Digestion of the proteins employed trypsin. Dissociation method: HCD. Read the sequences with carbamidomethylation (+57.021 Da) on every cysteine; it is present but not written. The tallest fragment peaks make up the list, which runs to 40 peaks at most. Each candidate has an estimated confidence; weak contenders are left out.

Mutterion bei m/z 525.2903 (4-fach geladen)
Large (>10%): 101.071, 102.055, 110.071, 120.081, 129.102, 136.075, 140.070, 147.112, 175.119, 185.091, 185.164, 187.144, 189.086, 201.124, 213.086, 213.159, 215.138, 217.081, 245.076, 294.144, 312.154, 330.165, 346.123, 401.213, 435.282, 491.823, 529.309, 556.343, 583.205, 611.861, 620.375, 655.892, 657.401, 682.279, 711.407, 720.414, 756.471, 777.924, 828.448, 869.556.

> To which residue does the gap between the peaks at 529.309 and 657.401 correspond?
Difference 128.092, in line with lysine (K) (residue mass 128.095).

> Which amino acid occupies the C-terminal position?
R = arginine.

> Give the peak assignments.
{"175.119": "y1 +R", "401.213": "y3 +PE", "529.309": "y4 +K", "657.401": "y5 +K", "756.471": "y6 +V", "869.556": "y7 +I", "435.282": "y7(2+)", "491.823": "y8(2+) +L", "556.343": "y9(2+) +E", "620.375": "y10(2+) +Q", "655.892": "y11(2+) +A", "720.414": "y12(2+) +E", "777.924": "y13(2+) +D", "828.448": "y14(2+) +T", "330.165": "b3 +ETV", "611.861": "y10-NH3(2+)", "711.407": "y12-H2O(2+)", "213.086": "b2-H2O", "312.154": "b3-H2O", "102.055": "a1", "185.164": "int. VI-CO", "187.144": "int. IT-CO", "189.086": "int. TD-CO", "201.124": "int. TV", "213.159": "int. VI", "215.138": "int. IT", "217.081": "int. TD", "245.076": "int. DE", "346.123": "int. TDE", "101.071": "imm Q"}

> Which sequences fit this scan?
1. ETVITDEAQELIVKKPER	99%

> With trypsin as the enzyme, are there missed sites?
The missed-cleavage count is 1, with no cut after K14.

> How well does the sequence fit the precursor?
+0.2 ppm, based on a calculated m/z of 525.2902.